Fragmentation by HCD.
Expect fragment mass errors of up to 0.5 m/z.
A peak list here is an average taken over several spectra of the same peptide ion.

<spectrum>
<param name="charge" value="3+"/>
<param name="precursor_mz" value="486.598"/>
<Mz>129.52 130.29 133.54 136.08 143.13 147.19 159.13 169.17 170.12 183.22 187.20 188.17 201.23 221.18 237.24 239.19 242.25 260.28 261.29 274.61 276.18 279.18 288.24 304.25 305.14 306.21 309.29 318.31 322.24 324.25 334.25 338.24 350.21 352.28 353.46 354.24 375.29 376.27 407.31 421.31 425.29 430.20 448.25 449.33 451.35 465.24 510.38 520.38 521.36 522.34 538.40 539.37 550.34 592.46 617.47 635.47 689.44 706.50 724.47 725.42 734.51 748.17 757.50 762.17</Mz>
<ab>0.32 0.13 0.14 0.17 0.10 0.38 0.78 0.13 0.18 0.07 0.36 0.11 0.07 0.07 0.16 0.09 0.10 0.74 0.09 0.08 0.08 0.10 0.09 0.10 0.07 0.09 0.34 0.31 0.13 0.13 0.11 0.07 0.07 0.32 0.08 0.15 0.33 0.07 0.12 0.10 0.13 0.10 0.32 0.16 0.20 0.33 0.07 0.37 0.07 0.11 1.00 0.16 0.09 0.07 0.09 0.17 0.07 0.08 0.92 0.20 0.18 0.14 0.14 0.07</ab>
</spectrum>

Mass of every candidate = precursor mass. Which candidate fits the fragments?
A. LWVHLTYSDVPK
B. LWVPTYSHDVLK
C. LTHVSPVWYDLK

Best fit: C
For the b and y ions, the match counts are 3 for A, 6 for B and 12 for C.

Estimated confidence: 0.99
Ions assigned: 136.08 immonium Y | 147.19 y1 | 159.13 immonium W | 187.20 a2 | 242.25 y2-H2O | 260.28 y2 | 309.29 b6-H2O++ | 318.31 b6++ | 324.25 a3 | 334.25 b3-H2O | 352.28 b3 | 353.46 b3 isotope | 375.29 y3 | 376.27 y3 isotope | 451.35 b4 | 510.38 a5 | 520.38 b5-H2O or y4-H2O | 538.40 y4 or b5 | 617.47 b6-H2O | 635.47 b6 | 724.47 y5 | 725.42 y5 isotope | 734.51 b7